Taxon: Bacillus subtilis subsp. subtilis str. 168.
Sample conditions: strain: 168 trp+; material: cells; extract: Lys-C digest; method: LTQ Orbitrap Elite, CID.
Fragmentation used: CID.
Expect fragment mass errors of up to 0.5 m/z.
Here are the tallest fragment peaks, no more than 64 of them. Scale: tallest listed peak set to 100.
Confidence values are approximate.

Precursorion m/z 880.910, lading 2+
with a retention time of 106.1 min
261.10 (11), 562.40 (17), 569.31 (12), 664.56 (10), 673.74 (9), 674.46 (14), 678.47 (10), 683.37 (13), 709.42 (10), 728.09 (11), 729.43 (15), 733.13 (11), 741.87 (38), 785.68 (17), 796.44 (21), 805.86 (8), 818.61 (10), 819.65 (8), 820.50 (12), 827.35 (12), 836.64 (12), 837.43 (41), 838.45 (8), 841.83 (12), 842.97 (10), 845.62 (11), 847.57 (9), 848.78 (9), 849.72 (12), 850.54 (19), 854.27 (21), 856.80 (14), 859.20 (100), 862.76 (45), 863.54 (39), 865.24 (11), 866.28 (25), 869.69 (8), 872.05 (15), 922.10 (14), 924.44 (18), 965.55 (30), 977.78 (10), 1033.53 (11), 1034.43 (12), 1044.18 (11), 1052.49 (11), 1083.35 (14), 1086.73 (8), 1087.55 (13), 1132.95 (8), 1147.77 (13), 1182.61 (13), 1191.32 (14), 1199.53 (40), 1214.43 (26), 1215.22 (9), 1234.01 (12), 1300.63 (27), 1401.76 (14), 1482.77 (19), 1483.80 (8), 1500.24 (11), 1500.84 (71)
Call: [+43.0058]-EKPEFYQSFTTVQN - 0.85
Modifications: carbamylation on the N-terminus
Formula: C79H113N19O27
Monoisotopic mass: 1759.8053 Da
Species: Bacillus subtilis
Fragment matches:
261.10 (11) y(2), 562.40 (17) y(5), 569.31 (12) unassigned, 664.56 (10) unassigned, 673.74 (9) unassigned, 674.46 (14) b(5), 678.47 (10) unassigned, 683.37 (13) unassigned, 709.42 (10) y(6), 728.09 (11) unassigned, 729.43 (15) unassigned, 733.13 (11) unassigned, 741.87 (38) unassigned, 785.68 (17) unassigned, 796.44 (21) y(7), 805.86 (8) b(13)-H2O^2, 818.61 (10) unassigned, 819.65 (8) unassigned, 820.50 (12) b(6)-NH3, 827.35 (12) unassigned, 836.64 (12) unassigned, 837.43 (41) b(6), 838.45 (8) b(6)+i, 841.83 (12) unassigned, 842.97 (10) unassigned, 845.62 (11) unassigned, 847.57 (9) unassigned, 848.78 (9) unassigned, 849.72 (12) unassigned, 850.54 (19) unassigned, 854.27 (21) unassigned, 856.80 (14) unassigned, 859.20 (100) unassigned, 862.76 (45) unassigned, 863.54 (39) unassigned, 865.24 (11) unassigned, 866.28 (25) unassigned, 869.69 (8) unassigned, 872.05 (15) precursor-H2O^2, 922.10 (14) unassigned, 924.44 (18) y(8), 965.55 (30) b(7), 977.78 (10) unassigned, 1033.53 (11) unassigned, 1034.43 (12) unassigned, 1044.18 (11) unassigned, 1052.49 (11) b(8), 1083.35 (14) unassigned, 1086.73 (8) unassigned, 1087.55 (13) y(9), 1132.95 (8) unassigned, 1147.77 (13) unassigned, 1182.61 (13) b(9)-NH3, 1191.32 (14) unassigned, 1199.53 (40) b(9), 1214.43 (26) unassigned, 1215.22 (9) unassigned, 1234.01 (12) unassigned, 1300.63 (27) b(10), 1401.76 (14) b(11), 1482.77 (19) b(12)-H2O, 1483.80 (8) unassigned, 1500.24 (11) unassigned, 1500.84 (71) b(12)